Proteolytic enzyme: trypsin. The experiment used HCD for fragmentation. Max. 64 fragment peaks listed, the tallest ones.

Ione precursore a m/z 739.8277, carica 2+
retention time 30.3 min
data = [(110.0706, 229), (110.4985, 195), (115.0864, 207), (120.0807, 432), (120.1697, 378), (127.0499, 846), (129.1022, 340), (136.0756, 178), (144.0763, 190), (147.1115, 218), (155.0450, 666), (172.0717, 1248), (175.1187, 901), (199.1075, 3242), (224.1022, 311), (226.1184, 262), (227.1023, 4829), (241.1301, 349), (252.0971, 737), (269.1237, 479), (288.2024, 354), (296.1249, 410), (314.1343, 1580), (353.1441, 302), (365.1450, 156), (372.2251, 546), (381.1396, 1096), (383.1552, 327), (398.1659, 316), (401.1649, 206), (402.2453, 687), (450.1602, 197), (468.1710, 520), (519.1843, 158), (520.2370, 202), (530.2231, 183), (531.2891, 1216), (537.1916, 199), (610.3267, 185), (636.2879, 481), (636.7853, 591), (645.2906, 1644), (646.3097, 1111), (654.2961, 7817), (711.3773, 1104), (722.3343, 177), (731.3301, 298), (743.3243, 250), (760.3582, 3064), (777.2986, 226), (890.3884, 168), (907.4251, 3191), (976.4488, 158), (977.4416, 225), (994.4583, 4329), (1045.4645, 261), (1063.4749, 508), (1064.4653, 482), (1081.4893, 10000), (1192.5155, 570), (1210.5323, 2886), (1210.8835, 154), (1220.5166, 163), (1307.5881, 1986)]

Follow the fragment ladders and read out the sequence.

The precursor appears at m/z 739.8277 with charge 2+; its neutral mass is 1477.641 Da.

y series, read from the C-terminus, beginning at water plus a proton (19.018):
y1 175.1187: +156.1009 = R
y2 288.2024: +113.0837 = L/I
y3 402.2453: +114.0429 = N
y4 531.2891: +129.0438 = E
y5 646.3097: +115.0206 = D
y6 760.3582: +114.0485 = N
y7 907.4251: +147.0669 = F
y8 994.4583: +87.0332 = S
y9 1081.4893: +87.0310 = S
y10 1210.5323: +129.0430 = E
y11 1307.5881: +97.0558 = P
Subtracting the last y ion from MH+: 171.06 = a mass that would fit G + N

The b series goes from the N-terminus, and its starting value is a proton (1.007):
b2 172.0717: +171.0644 = a mass that would fit G + N
b3 269.1237: +97.0520 = P
b4 398.1659: +129.0422 = E

What the steps support is <171.0644>PESSFNDENLR; they leave the rest open. L is written for L/I.

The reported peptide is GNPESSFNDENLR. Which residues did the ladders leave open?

171.0644: GN, 171.064 by calculation
Peptide mass: 1477.643 Da (calculated).

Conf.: 99%
Interpreted peaks: 175.1187 (y1), 288.2024 (y2), 402.2453 (y3), 531.2891 (y4), 646.3097 (y5), 760.3582 (y6), 907.4251 (y7), 994.4583 (y8), 1081.4893 (y9), 1210.5323 (y10), 1307.5881 (y11), 654.2961 (y11²⁺), 172.0717 (b2), 269.1237 (b3), 398.1659 (b4), 743.3243 (y6-NH3), 976.4488 (y8-H2O), 1063.4749 (y9-H2O), 1064.4653 (y9-NH3), 1192.5155 (y10-H2O), 645.2906 (y11-H2O²⁺), 155.0450 (b2-NH3), 252.0971 (b3-NH3), 381.1396 (b4-NH3), 468.1710 (b5-NH3), 144.0763 (a2), 241.1301 (a3), 199.1075 (int. PE-CO), 227.1023 (int. PE), 296.1249 (int. PES-H2O), 314.1343 (int. PES), 401.1649 (int. PESS), 120.0807 (Imm-F)